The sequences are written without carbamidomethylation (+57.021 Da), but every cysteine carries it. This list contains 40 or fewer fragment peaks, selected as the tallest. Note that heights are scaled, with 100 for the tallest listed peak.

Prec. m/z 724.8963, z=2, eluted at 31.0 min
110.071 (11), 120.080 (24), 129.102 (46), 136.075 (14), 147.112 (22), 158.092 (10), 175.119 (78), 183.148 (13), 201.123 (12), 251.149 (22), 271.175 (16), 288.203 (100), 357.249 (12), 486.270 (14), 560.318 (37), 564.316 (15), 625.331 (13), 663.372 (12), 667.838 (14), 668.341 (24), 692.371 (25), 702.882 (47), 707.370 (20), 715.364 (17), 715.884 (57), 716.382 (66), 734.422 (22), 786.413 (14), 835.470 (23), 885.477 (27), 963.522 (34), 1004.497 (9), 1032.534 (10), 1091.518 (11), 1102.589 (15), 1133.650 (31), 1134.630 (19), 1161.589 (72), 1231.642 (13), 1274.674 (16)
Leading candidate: VTERQTAVFEIR (0.99)
Molecular formula: C63H105N19O20
Calculated monoisotopic mass: 1447.7783 Da
Error: -0.2 ppm
Matched intensity: 66%
Residues the ladder does not order: V1-T2
Peak labels: y1 175.119 | y2 288.203 | y4 564.316 | y5 663.372 | y6 734.422 | y7 835.470 | y8 963.522 | y9^2 560.318 | b2 201.123 | b4 486.270 | b6 715.364 | b7 786.413 | b8 885.477 | b9 1032.534 | b10 1161.589 | b11 1274.674 | y1-NH3 158.092 | y2-NH3 271.175 | y9-NH3 1102.589 | y10-NH3 1231.642 | precursor-H2O^2 715.884 | precursor-NH3^2 716.382 | imm. F 120.080

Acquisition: Recorded for this sample: run type: standard. Fragmentation method: HCD. No biological sample was used; the peptides were synthesised.